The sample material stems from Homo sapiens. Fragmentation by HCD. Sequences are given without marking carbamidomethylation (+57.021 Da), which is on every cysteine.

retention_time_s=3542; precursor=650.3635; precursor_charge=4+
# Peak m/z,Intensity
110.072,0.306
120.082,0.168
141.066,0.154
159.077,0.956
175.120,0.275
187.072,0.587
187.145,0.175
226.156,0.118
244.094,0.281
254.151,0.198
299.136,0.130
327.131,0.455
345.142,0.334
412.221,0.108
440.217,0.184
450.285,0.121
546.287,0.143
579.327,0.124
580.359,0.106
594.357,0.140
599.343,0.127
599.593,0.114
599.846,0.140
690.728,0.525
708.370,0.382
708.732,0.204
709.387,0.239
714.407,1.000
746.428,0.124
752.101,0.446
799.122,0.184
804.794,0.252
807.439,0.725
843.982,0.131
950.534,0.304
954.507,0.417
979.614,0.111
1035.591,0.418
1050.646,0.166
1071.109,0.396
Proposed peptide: DAGTIAGLNVLRIIN(+0.98)EPTAAAIAYGL, probability 60%; else DAGTIAGLN(+0.98)VLRIINEPTAAAIAYGL, probability 25%
Too few site-determining ions to place the modification firmly.
Precursor neutral mass: 2597.425 Da
Assigned peaks (best match): 159.077 is a2; 187.072 is b2; 244.094 is b3; 327.131 is b4-H2O; 345.142 is b4; 412.221 is internal-PTAAA; 440.217 is b5-H2O; 843.982 is y16 2+; 950.534 is y18 2+; 1035.591 is y20 2+; 1071.109 is y21 2+